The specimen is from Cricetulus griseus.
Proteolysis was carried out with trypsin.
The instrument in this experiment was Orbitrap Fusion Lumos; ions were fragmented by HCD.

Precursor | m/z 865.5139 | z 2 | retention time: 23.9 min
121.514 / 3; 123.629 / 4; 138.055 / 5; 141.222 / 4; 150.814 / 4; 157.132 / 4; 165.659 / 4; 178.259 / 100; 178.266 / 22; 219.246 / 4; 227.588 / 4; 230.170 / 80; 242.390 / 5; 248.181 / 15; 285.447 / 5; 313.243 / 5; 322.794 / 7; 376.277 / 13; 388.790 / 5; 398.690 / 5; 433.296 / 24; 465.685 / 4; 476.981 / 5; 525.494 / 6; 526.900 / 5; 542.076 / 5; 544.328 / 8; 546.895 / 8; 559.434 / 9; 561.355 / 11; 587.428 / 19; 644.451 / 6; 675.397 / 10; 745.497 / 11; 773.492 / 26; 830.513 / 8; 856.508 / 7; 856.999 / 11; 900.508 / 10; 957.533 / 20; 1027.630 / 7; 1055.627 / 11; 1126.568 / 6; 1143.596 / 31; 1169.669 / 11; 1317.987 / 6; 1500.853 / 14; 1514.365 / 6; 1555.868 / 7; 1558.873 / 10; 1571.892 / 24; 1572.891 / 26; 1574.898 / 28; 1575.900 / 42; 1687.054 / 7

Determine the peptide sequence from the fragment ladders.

Precursor (2+) at m/z 865.5139: neutral mass 1729.013 Da.

y ladder, starting at 19.018 for water plus a proton, read from the C-terminus:
y1 376.277: +357.259 = K(+229.16)
y2 433.296: +57.019 = G
y3 561.355: +128.059 = Q
y4 675.397: +114.042 = N
y6 900.508: +225.111 = a gap, perhaps P + Q
y7 957.533: +57.025 = G
y 1143.596: +186.063 = a gap, perhaps W, or A + D, or E + G
Last y ion to MH+: 586.42 = K(+229.16) with the terminal +229.16

Reading from the N-terminal end, the b series starts at a proton (1.007):
b1 587.428: +586.421 = K(+229.16) with the terminal +229.16
b2 644.451: +57.023 = G
b3 773.492: +129.041 = E
b4 830.513: +57.021 = G
b6 1055.627: +225.114 = a gap, perhaps P + Q
b7 1169.669: +114.042 = N
MH+ - H2O - last b ion: 542.34 = a gap, left open

From these steps alone: [TMT6plex]-K[TMT6plex]GEG<gap 225.114>NQGK[TMT6plex].

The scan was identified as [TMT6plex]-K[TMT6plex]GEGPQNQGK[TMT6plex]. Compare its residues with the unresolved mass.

- PQ: calculated 225.111, observed 225.114
Its calculated mass is 1729.009 Da, and the precursor gives 1729.013.

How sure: secure, 99%
Labelled peaks:
- 230.170: cleaved tag
- 1143.596: y_9
- 773.492: b_3
- 433.296: y_2
- 957.533: y_7
- 587.428: b_1
- 376.277: y_1
- 1055.627: b_6
- 856.999: precursor-NH3(2+)
- 1169.669: b_7
- 745.497: a_3
- 561.355: y_3
- 675.397: y_4
- 900.508: y_6
- 559.434: a_1
- 544.328: y_3-NH3
- 830.513: b_4
- 1027.630: a_6
- 856.508: precursor-H2O(2+)
- 644.451: b_2
- 1126.568: y_9-NH3